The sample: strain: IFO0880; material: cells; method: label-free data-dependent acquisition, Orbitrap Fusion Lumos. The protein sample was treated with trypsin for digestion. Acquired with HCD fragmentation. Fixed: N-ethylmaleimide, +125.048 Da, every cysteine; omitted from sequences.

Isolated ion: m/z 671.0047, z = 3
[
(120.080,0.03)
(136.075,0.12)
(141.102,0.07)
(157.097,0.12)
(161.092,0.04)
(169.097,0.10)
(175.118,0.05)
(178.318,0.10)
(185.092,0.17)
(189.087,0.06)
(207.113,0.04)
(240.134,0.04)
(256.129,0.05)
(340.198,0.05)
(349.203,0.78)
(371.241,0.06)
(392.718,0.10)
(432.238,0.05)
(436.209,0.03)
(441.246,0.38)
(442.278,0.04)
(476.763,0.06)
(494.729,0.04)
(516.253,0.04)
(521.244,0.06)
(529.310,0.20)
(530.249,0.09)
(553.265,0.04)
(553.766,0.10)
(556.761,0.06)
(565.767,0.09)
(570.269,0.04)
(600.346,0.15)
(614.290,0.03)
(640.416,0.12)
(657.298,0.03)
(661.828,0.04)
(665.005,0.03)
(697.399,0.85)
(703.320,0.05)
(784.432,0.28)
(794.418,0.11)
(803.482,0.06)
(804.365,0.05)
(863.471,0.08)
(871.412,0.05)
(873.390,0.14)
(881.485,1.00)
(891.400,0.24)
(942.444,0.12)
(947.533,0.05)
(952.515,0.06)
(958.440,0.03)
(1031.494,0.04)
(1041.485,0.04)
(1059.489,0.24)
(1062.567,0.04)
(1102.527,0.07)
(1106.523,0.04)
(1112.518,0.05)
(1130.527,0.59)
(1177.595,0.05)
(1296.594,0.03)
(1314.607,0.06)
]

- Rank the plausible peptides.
  TSPFHSFSPAAPSPASAPVR - 99%

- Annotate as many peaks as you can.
  175.118: y1 +R, 371.241: y3 +PV, 442.278: y4 +A, 529.310: y5 +S, 600.346: y6 +A, 697.399: y7 +P, 349.203: y7 2+, 784.432: y8 +S, 392.718: y8 2+, 881.485: y9 +P, 441.246: y9 2+, 952.515: y10 +A, 476.763: y10 2+, 189.087: b2 +TS, 570.269: b5 +PFH, 657.298: b6 +S, 804.365: b7 +F, 891.400: b8 +S, 494.729: b9 2+ +P, 1059.489: b10 +A, 530.249: b10 2+, 1130.527: b11 +A, 565.767: b11 2+, 614.290: b12 2+ +P, 1314.607: b13 +S, 340.198: y7-H2O 2+, 863.471: y9-H2O, 432.238: y9-H2O 2+, 873.390: b8-H2O, 1041.485: b10-H2O, 521.244: b10-H2O 2+, 1112.518: b11-H2O, 556.761: b11-H2O 2+, 1296.594: b13-H2O, 161.092: a2, 1031.494: a10, 1102.527: a11, 665.005: prec-H2O 3+, 141.102: int PA-CO, 157.097: int SP-CO, 169.097: int PA, 185.092: int SP, 240.134: int PAA, 256.129: int SPA, 703.320: int PFHSFS, 120.080: F immonium

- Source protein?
  RHTO0S05e05908g1_1 (RHTO0S_05e05908g, A0A061B0W7, Rhodotorula toruloides), residues 307 to 326 (other genes whose proteins hold it: 1).

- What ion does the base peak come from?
  m/z 881.485, ion y9, the last 9 residues (PSPASAPVR), charge 1+.